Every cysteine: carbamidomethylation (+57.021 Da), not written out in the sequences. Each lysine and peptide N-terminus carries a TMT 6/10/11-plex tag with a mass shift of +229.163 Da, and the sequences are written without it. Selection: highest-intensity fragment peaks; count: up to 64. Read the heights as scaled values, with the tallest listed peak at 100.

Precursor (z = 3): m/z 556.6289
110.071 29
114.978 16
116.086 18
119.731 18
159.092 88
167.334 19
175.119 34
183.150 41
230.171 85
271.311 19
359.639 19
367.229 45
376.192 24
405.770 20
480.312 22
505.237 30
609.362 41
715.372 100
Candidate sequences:
#1 HLEWSAPLESGGR	99%
Mods: only the fixed ones
Molecular formula: C71[13C]4H115N20[15N]O22
Bond coverage: 7 of 12
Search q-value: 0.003
Source protein: Ephrin type-B receptor 4 (EPHB4, P54760)
Protein positions: 340-352
Measured neutral mass: 1666.865 Da
Residues the ladder does not order: W4-A6, P7-L8, S10-G12
Peaks accounted for: 110.071 is immonium H | 159.092 is immonium W | 175.119 is y1+ | 230.171 is whole tag | 367.229 is b1+ | 376.192 is y4+ | 480.312 is b2+ | 505.237 is y5+ | 609.362 is b3+ | 715.372 is y7+

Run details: The material is from Homo sapiens. Lysate mix (HEK293, K-562, placenta, HepG2) incubated with kinobeads and inhibitor dose series (30 uM start, 5-fold dilution); TMT labelled, no offline fractionation, Orbitrap LC-MS/MS. Conditions of this sample: material: lysate mix of HEK293, K-562, HepG2 cells and placenta; method: kinobeads pull-down, TMT labelled. The proteins underwent trypsin digestion.